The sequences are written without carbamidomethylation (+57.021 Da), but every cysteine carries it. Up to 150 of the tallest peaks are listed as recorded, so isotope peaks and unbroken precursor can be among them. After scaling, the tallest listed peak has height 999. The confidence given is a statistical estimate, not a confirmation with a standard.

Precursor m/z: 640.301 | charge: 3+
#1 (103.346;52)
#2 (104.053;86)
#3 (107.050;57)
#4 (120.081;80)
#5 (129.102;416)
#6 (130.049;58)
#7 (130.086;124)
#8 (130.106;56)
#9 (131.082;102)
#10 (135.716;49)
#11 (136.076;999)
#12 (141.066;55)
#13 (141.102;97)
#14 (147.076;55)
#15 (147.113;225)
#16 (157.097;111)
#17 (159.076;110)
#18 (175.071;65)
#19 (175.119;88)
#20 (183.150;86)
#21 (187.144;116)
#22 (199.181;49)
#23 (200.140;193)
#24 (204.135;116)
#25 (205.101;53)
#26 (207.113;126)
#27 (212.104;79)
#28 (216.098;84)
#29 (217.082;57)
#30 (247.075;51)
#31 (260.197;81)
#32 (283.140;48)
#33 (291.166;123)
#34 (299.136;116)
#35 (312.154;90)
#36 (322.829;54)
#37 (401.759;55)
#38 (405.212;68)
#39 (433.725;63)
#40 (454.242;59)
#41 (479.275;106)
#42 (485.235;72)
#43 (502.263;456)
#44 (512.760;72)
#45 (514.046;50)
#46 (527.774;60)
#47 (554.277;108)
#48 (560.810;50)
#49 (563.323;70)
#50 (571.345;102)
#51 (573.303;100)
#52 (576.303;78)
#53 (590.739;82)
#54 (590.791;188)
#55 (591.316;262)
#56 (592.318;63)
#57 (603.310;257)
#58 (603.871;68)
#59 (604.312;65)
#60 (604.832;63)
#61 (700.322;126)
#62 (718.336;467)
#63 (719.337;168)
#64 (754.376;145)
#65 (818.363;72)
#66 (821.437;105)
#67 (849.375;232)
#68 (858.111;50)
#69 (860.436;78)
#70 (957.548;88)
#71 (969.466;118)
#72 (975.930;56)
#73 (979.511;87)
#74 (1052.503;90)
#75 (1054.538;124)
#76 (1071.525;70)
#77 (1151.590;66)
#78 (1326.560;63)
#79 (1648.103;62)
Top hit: KFESVYTGGTMDTPNSGK (almost certain, 99%)
Modified residues: none
Molecular formula: C82H127N21O30S
Monoisotopic mass: 1917.8778 Da
Peak annotations:
104.053,imm. M
120.081,imm. F
129.102,y1-H2O+
130.086,y1-NH3+
130.106,y1-H2O+ 13C
131.082,TG-CO internal
136.076,imm. Y
141.066,TG-H2O internal
147.113,y1+
159.076,TG internal
204.135,y2+
212.104,PN internal
216.098,TGG internal
217.082,ES internal
247.075,MD internal
291.166,y3+
299.136,PNS internal
405.212,b3+
485.235,b9++
502.263,y5+
573.303,b5-H2O+
591.316,b5+
592.318,b5+ 13C
603.310,y6+
604.312,y6+ 13C
700.322,y7-H2O+
718.336,y7+
719.337,y7+ 13C
754.376,b6+
849.375,y8+
969.466,b9+
1052.503,b10-H2O+

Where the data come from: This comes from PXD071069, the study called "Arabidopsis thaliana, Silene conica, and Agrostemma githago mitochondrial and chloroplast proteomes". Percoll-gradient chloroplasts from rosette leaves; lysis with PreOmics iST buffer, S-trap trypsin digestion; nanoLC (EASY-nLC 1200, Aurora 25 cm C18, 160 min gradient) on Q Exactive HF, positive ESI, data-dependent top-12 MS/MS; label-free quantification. Conditions of this sample: organism: Arabidopsis thaliana; strain: Col-0; material: purified chloroplasts from rosette leaves; time: about 9 weeks after sowing; medium: potting mix, short day (10 h light); extract: PreOmics iST lysis, S-trap tryptic digest. The proteins underwent trypsin digestion. The mass spectrometer used was Q Exactive HF, with HCD as the fragmentation method.